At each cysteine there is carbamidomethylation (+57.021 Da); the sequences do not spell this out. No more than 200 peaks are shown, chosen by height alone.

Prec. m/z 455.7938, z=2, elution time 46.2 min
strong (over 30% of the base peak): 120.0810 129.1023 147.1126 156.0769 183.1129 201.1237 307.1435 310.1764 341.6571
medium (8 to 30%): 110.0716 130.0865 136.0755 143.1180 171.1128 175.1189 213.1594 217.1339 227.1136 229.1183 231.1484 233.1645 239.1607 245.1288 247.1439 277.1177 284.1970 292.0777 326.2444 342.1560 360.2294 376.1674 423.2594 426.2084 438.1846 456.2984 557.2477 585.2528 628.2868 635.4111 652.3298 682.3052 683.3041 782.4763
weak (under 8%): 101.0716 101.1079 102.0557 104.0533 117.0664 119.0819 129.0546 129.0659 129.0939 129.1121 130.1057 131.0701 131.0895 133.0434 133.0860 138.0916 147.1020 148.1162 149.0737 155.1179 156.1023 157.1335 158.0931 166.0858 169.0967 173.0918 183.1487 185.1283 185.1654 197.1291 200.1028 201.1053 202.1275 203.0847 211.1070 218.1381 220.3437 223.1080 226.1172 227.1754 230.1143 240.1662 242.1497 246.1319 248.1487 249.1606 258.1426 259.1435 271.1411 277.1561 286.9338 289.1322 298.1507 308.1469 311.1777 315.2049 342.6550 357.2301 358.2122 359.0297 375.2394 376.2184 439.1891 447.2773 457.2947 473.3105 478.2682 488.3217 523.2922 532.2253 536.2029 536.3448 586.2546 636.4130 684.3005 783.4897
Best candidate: KFVILYK [0.99]
Precursor error: +4.7 ppm; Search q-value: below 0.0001; Order taken from the database: none
Peak identities: [(101.1079, "a_1"), (120.0810, "imm(F)"), (129.1023, "y_1-H2O"), (130.0865, "y_1-NH3"), (130.1057, "y_1-H2O 13C"), (131.0895, "y_1-NH3 13C"), (136.0755, "imm(Y)"), (147.1126, "y_1"), (148.1162, "y_1 13C"), (259.1435, "b_2-NH3"), (310.1764, "y_2"), (311.1777, "y_2 13C"), (326.2444, "int. VIL"), (357.2301, "b_3-H2O"), (358.2122, "b_3-NH3"), (360.2294, "int. FVI"), (375.2394, "b_3"), (423.2594, "y_3"), (447.2773, "precursor-NH3²⁺"), (473.3105, "int. FVIL"), (488.3217, "b_4"), (536.3448, "y_4"), (635.4111, "y_5"), (636.4130, "y_5 13C"), (782.4763, "y_6")]

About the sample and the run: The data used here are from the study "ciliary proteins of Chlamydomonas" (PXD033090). The sample was taken from Chlamydomonas reinhardtii. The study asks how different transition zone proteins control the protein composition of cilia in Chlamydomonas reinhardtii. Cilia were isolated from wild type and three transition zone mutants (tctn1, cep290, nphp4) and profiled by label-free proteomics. Experimental condition: strain: 21gr (CC-1690, mt+); genotype: wild type; material: cilia. Proteolysis was carried out with trypsin. Spectra were acquired by HCD fragmentation; the instrument was Q Exactive HF.